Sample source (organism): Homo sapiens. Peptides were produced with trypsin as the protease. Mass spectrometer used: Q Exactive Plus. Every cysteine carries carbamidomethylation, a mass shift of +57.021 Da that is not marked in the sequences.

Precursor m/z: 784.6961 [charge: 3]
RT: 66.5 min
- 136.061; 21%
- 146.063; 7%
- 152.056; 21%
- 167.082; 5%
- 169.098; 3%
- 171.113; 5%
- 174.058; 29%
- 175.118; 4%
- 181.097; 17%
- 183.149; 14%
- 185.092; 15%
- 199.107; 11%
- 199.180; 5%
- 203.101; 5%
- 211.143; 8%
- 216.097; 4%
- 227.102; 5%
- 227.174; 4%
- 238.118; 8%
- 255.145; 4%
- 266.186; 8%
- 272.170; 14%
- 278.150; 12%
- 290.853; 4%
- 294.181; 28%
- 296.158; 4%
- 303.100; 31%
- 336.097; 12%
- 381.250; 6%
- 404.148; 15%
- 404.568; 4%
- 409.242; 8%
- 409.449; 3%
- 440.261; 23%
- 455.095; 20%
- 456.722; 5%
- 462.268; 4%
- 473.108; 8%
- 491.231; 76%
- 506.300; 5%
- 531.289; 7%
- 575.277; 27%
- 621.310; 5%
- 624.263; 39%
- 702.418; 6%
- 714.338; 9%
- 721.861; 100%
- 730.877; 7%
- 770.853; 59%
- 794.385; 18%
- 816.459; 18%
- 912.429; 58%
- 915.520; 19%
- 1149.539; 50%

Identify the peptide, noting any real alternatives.
* [+42.0106]-METPTPLPPVPAS[+79.9663]PTCNPAPR: 99%

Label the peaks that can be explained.
a1+ 146.063
PA internal 169.098
TP-CO internal 171.113
b1+ 174.058
y1+ 175.118
TP-H2O internal 181.097
PL-CO internal 183.149
TP internal 199.107
PL internal 211.143
y2-NH3+ 255.145
y2+ 272.170
PTP-H2O internal 278.150
PPV internal 294.181
PTP internal 296.158
b2+ 303.100
PAS[+79.9663] internal 336.097
b3+ 404.148
PTPL internal 409.242
y4+ 440.261
y8++ 456.722
PPVPA internal 462.268
y9-H3PO4++ 491.231
PTPLP internal 506.300
y11-H3PO4++ 575.277
y11++ 624.263
y6+ 714.338
y14-H3PO4++ 721.861
y14++ 770.853
b7-H2O+ 794.385
y8+ 912.429
y11-H3PO4+ 1149.539

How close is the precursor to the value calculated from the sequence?
Against the calculated m/z of 784.6970, the error is -1.1 ppm.

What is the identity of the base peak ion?
The signal at m/z 721.861 is annotated y14-H3PO4++: the last 14 residues (PPVPASPTCNPAPR), charge 2+ after loss of phosphoric acid.

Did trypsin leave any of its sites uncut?
Zero missed sites.